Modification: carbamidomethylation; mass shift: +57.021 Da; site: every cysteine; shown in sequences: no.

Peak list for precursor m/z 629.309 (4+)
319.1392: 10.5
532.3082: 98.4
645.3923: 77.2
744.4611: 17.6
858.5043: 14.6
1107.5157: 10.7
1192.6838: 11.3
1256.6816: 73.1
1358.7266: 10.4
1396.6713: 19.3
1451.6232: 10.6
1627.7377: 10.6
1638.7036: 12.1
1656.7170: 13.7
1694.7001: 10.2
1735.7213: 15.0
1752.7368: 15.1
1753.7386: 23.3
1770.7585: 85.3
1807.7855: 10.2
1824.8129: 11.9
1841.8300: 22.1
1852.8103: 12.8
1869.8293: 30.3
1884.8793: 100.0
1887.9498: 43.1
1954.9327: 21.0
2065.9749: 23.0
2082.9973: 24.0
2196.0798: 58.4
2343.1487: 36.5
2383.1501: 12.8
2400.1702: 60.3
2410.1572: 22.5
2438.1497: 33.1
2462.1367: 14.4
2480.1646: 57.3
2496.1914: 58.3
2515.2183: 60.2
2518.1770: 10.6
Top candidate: NGFIQSLKDDPSQSTNVLGEAKK, carrying a calcium ion in place of two protons (+37.947 Da) at an undetermined site
Estimated probability: 40%
Measured neutral mass: 2513.207 Da
Ion assignments: {"319.1392": "b3", "532.3082": "y5", "645.3923": "y6", "744.4611": "y7", "858.5043": "y8", "1358.7266": "y13", "1451.6232": "b13-NH3", "1638.7036": "b15-H2O", "1656.7170": "b15", "1752.7368": "b16-H2O", "1753.7386": "b16-NH3", "1770.7585": "b16", "1841.8300": "a17", "1852.8103": "b17-NH3", "1869.8293": "b17", "1954.9327": "y18", "2065.9749": "y19-NH3", "2082.9973": "y19", "2196.0798": "y20", "2343.1487": "y21", "2383.1501": "y22-NH3", "2400.1702": "y22"}

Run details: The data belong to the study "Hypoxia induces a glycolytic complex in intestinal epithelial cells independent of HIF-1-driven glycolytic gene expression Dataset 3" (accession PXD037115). Biological source: Homo sapiens. Sample details: strain: Caco-2; material: cells. Digestion protease: trypsin. Instrument of acquisition: Q Exactive. Charge deconvolution was applied to those fragments whose charge was readable.